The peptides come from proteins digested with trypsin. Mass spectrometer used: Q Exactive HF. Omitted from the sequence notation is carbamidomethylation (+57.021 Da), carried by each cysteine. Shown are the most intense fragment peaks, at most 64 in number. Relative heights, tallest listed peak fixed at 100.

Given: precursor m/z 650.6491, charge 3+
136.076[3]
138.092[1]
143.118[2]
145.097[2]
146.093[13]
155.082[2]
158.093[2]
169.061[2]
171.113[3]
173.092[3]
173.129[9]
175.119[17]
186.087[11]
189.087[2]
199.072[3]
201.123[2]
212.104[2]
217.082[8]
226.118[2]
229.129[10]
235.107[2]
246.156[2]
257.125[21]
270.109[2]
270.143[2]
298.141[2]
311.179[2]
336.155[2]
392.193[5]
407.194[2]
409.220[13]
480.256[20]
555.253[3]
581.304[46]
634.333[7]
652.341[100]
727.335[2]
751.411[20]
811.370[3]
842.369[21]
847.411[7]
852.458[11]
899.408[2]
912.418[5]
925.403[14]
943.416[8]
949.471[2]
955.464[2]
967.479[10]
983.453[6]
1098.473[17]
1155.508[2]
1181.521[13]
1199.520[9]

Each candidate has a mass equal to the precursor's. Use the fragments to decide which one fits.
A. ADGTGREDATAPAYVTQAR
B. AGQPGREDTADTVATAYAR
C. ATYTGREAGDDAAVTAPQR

AGQPGREDTADTVATAYAR, candidate B.

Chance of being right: 99%
Fragment matches: imm. Y (136.076) | int. VA-CO (143.118) | int. TA-CO (145.097) | int. PG (155.082) | y_1-NH3 (158.093) | int. VA (171.113) | int. TA (173.092) | int. TV-CO (173.129) | y_1 (175.119) | int. GQ (186.087) | int. DT-CO (189.087) | int. DT-H2O (199.072) | int. TV (201.123) | int. DT (217.082) | int. QP (226.118) | a_3 (229.129) | int. AY (235.107) | y_2 (246.156) | b_3 (257.125) | int. TAY (336.155) | y_3-NH3 (392.193) | int. ATAY (407.194) | y_3 (409.220) | y_4 (480.256) | int. PGRED (555.253) | y_5 (581.304) | y_6-H2O (634.333) | y_6 (652.341) | b_15-NH3++ (727.335) | y_7 (751.411) | b_8 (811.370) | y_16++ (847.411) | y_8 (852.458) | b_9 (912.418) | y_9-H2O (949.471) | a_10 (955.464) | y_9 (967.479) | b_10 (983.453) | b_11 (1098.473) | b_12-H2O (1181.521) | b_12 (1199.520)